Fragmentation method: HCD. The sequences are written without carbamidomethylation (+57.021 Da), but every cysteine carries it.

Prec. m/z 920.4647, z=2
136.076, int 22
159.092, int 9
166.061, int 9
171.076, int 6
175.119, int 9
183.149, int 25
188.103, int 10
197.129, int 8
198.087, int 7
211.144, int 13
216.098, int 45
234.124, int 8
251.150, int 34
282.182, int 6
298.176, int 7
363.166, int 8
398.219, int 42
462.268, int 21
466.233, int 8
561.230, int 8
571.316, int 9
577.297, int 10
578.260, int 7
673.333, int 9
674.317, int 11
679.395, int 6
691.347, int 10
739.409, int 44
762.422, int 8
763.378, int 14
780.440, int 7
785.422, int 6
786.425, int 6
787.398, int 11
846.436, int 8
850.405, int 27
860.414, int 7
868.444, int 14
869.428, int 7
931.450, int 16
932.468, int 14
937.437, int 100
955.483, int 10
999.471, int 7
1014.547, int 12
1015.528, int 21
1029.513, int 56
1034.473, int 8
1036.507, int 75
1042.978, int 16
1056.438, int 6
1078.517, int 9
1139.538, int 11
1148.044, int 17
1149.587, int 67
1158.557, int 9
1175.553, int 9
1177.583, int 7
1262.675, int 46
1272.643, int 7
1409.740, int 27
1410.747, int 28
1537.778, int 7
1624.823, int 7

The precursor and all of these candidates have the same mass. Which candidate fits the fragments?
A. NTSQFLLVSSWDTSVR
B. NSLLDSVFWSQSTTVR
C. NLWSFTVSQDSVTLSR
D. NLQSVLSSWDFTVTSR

Candidate A.

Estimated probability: 99%
Fragment ions: 159.092 immonium W, 175.119 y1, 188.103 a2, 198.087 b2-H2O, 216.098 b2, 363.166 internal-SQF, 462.268 y4, 561.230 b5-NH3, 577.297 y5, 578.260 b5, 673.333 b6-H2O, 674.317 b6-NH3, 691.347 b6, 763.378 y6, 787.398 b7-NH3, 850.405 y7, 937.437 y8, 1036.507 y9, 1149.587 y10, 1262.675 y11, 1409.740 y12, 1410.747 y12+i, 1624.823 y14